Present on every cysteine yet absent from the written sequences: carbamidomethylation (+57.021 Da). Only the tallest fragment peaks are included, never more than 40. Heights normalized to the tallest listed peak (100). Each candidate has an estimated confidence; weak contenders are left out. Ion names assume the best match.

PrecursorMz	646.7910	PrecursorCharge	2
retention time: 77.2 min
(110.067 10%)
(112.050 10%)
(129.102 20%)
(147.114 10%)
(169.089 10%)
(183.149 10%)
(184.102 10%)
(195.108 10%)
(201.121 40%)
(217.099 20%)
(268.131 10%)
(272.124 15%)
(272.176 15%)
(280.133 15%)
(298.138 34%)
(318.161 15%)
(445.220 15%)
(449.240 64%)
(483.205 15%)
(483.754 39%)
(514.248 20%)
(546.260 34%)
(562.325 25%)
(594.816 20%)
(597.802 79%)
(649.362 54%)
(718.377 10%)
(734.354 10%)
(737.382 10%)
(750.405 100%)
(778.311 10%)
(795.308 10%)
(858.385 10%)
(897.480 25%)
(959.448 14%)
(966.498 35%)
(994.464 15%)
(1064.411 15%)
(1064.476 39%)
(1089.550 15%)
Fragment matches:
y1	147.114
y5	449.240
y6	562.325
y7	649.362
y8	750.405
y9	897.480
y10	1064.476
y10-H3PO4	966.498
y10-H3PO4++	483.754
b5-H3PO4	546.260
p-H3PO4++	597.802
Best match: DLS[Phospho]FTSIGSSAK 99%
PTMs: phosphorylation on S3
Formula: C52H86N13O23P
Calculated monoisotopic mass: 1291.5697 Da
Intensity explained: 54%
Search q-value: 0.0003
Organism: Arabidopsis thaliana
Measured neutral mass: 1291.567 Da
Stretches of unproven order: D1-L2, G8-A11

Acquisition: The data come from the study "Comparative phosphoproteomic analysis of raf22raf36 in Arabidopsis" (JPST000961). The sample analysed here came from Arabidopsis thaliana. Proteins were proteolysed with trypsin. Mass spectrometer used: TripleTOF 5600.